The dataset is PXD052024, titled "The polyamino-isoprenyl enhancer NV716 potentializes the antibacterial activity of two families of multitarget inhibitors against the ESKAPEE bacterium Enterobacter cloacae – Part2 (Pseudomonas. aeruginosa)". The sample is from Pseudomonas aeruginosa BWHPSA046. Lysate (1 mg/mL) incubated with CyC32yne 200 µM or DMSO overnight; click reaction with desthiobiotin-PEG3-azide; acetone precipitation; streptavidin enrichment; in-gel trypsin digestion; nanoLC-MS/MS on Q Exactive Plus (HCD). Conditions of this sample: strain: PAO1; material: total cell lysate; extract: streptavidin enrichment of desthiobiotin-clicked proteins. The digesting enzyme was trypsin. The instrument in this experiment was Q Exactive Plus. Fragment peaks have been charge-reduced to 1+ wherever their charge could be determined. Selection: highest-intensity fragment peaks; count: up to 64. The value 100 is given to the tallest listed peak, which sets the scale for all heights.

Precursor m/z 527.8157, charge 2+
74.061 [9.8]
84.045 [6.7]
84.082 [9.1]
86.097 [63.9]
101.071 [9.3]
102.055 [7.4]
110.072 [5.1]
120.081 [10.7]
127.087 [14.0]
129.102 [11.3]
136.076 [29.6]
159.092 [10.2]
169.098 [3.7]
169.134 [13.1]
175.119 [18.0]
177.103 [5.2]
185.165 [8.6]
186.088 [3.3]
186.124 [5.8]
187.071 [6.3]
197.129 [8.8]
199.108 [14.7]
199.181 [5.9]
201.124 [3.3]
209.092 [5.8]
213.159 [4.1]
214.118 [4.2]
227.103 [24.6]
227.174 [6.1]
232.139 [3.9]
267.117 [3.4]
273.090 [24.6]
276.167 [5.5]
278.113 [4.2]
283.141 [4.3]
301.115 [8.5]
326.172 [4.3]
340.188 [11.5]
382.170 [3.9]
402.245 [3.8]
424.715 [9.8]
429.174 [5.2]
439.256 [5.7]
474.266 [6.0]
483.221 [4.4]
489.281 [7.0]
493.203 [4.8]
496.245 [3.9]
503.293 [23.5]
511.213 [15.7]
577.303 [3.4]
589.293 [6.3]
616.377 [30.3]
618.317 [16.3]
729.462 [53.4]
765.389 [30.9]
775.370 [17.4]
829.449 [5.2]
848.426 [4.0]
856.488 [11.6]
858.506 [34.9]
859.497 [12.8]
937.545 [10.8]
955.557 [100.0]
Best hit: VPELLTQVR
Estimated probability: 99%
Molecular formula: C47H83N13O14 | Theoretical neutral mass: 1053.6182 Da | Precursor error: -1.3 ppm
Assignments:
m/z 955.56: y8
m/z 86.10: imm. L/I
m/z 729.46: y6
m/z 858.51: y7
m/z 616.38: y5
m/z 227.10: int PE
m/z 503.29: y4
m/z 175.12: y1
m/z 199.11: int PE-CO
m/z 169.13: a2
m/z 340.19: int PEL
m/z 937.55: y8-H2O
m/z 74.06: imm. T
m/z 101.07: imm. Q
m/z 197.13: b2
m/z 102.06: imm. E
m/z 84.05: imm. E-H2O
m/z 227.17: int LL
m/z 199.18: int LL-CO
m/z 209.09: int PE-H2O
m/z 439.26: b4
m/z 326.17: b3
m/z 402.25: y3